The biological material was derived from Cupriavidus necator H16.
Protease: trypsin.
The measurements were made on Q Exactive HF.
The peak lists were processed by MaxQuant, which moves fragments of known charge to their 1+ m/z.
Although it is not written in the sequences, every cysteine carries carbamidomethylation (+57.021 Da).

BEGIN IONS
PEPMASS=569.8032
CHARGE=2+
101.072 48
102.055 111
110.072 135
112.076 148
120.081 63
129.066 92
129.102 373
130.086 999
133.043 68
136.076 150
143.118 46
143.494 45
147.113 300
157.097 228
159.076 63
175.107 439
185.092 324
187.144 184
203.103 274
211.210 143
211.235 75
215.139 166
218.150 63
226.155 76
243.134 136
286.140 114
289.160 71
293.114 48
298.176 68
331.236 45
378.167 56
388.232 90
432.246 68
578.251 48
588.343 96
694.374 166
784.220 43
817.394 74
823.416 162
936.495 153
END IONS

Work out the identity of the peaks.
{"y1": 147.113, "y4": 432.246, "y6": 694.374, "y7": 823.416, "y8": 936.495, "b2": 203.103, "y1-H2O": 129.102, "y1-NH3": 130.086, "b2-H2O": 185.092, "b3-H2O": 298.176, "a2": 175.107, "int(TL-CO)": 187.144, "int(TL)": 215.139, "int(LE)": 243.134, "int(VDA)": 286.140, "int(EY)": 293.114, "int(YVD)": 378.167, "imm E": 102.055, "imm Y": 136.076}

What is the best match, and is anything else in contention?
#1 TTLEYVDAVK (prob. 0.99)

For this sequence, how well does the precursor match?
Compared with the calculated m/z (569.8032), the error amounts to +0.1 ppm.

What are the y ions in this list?
y1, y4, y6, y7 and y8.

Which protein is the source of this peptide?
Helix-turn-helix domain-containing protein (H16_B1328, Q0K1K6), residues 3 to 12.